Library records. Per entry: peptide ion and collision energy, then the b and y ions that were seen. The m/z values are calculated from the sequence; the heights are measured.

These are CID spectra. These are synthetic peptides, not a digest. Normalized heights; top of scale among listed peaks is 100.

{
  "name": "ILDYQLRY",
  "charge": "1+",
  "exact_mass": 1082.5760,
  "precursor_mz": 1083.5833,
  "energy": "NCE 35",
  "ms2": [[342.20, 1, "b3"], [451.27, 1, "y3"], [579.32, 17, "y4"], [633.32, 4, "b5"], [742.39, 100, "y5"], [746.41, 2, "b6"], [857.42, 5, "y6"], [902.51, 12, "b7"]]
}

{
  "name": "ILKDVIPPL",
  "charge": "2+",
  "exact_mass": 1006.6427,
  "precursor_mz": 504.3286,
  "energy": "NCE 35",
  "ms2": [[227.18, 10, "b2"], [229.15, 11, "y2"], [235.65, 8, "b4^2+"], [326.21, 100, "y3"], [355.27, 7, "b3"], [390.25, 34, "b7^2+"], [391.24, 11, "y7^2+"], [439.29, 16, "y4"], [447.79, 21, "y8^2+"], [470.30, 5, "b4"], [538.36, 3, "y5"], [569.37, 7, "b5"], [653.39, 2, "y6"], [682.45, 95, "b6"], [779.50, 10, "b7"], [781.48, 16, "y7"], [876.56, 5, "b8"], [894.57, 3, "y8"]]
}

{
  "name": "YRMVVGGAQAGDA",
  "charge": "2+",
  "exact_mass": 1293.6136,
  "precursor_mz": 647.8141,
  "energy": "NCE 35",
  "ms2": [[205.08, 5, "y2"], [262.10, 5, "y3"], [320.17, 11, "b2"], [333.14, 15, "y4"], [382.20, 1, "b7^2+"], [417.72, 3, "b8^2+"], [451.21, 6, "b3"], [461.20, 21, "y5"], [481.75, 17, "b9^2+"], [517.27, 39, "b10^2+"], [532.24, 16, "y6"], [545.78, 17, "b11^2+"], [550.28, 69, "b4"], [566.28, 6, "y12^2+"], [589.26, 27, "y7"], [603.29, 100, "b12^2+"], [706.37, 18, "b6"], [745.35, 39, "y9"], [763.39, 14, "b7"], [834.43, 43, "b8"], [844.42, 5, "y10"], [962.49, 59, "b9"], [975.46, 12, "y11"], [1033.52, 35, "b10"], [1090.55, 10, "b11"]]
}

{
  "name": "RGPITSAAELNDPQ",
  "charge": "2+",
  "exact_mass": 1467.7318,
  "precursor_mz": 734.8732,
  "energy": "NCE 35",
  "ms2": [[244.13, 40, "y2"], [359.16, 15, "y3"], [424.27, 6, "b4"], [473.20, 8, "y4"], [498.78, 1, "b10^2+"], [525.31, 4, "b5"], [586.28, 18, "y5"], [612.35, 4, "b6"], [613.31, 7, "b12^2+"], [661.84, 14, "b13^2+"], [683.38, 11, "b7"], [715.33, 10, "y6"], [754.42, 18, "b8"], [786.36, 6, "y7"], [857.40, 2, "y8"], [883.46, 30, "b9"], [944.43, 4, "y9"], [996.55, 30, "b10"], [1045.48, 7, "y10"], [1110.59, 32, "b11"], [1225.62, 100, "b12"]]
}

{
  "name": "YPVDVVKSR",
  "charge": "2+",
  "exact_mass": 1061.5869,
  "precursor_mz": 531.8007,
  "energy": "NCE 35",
  "ms2": [[175.12, 10, "y1"], [245.16, 1, "y4^2+"], [261.12, 10, "b2"], [262.15, 6, "y2"], [294.70, 2, "y5^2+"], [352.21, 5, "y6^2+"], [360.19, 6, "b3"], [390.25, 12, "y3"], [401.23, 16, "b7^2+"], [450.27, 100, "y8^2+"], [475.22, 12, "b4"], [489.31, 22, "y4"], [574.29, 6, "b5"], [588.38, 18, "y5"], [673.36, 4, "b6"], [703.41, 36, "y6"], [801.45, 2, "b7"], [802.48, 33, "y7"], [888.48, 3, "b8"], [899.53, 6, "y8"]]
}

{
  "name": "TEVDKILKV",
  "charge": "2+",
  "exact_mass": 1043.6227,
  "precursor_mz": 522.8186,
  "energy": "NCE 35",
  "ms2": [[231.10, 81, "b2"], [246.18, 21, "y2"], [300.73, 1, "y5^2+"], [330.17, 10, "b3"], [358.24, 2, "y6^2+"], [359.27, 11, "y3"], [407.77, 40, "y7^2+"], [445.19, 12, "b4"], [464.28, 35, "b8^2+"], [472.35, 21, "y4"], [573.29, 7, "b5"], [600.44, 25, "y5"], [686.37, 22, "b6"], [715.47, 46, "y6"], [799.46, 76, "b7"], [814.54, 100, "y7"], [927.55, 4, "b8"], [943.58, 2, "y8"]]
}